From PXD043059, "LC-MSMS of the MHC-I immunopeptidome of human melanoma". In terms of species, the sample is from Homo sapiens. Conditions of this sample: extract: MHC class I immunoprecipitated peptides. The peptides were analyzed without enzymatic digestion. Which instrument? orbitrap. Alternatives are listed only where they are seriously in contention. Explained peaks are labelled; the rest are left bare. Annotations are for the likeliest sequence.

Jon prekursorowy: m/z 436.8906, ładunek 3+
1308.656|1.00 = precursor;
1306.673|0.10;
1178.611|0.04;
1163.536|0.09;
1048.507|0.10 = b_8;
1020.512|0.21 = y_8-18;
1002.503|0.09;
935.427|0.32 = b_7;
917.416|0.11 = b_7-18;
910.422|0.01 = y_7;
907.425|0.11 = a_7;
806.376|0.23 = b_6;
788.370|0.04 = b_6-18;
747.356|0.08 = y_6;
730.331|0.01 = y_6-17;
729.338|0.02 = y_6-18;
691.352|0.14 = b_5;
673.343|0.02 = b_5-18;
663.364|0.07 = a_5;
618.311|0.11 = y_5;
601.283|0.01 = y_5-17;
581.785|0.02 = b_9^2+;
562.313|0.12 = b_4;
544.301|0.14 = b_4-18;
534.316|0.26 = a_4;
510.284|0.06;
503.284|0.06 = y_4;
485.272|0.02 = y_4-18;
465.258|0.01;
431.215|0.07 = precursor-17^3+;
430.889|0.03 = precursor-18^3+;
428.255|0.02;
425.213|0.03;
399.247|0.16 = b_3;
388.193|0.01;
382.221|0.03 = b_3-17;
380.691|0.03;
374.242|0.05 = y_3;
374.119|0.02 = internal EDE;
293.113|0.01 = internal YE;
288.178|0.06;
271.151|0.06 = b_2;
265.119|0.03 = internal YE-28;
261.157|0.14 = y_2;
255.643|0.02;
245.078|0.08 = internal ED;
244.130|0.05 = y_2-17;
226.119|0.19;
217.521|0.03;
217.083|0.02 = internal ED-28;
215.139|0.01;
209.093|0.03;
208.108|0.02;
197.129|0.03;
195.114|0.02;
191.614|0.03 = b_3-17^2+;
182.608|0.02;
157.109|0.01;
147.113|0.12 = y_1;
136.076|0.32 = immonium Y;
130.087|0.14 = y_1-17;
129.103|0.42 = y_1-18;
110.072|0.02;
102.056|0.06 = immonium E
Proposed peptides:
  RNKYEDEINK	99%
Calculated mass: 1307.6470 Da | Precursor mass error: +2.3 ppm | Matched intensity: 84% | Bonds covered: 8 of 9 | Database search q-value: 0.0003 | Source protein: Keratin, type II cytoskeletal 1 (KRT1, P04264) | Residues: 267-276 | Protein's organism: Homo sapiens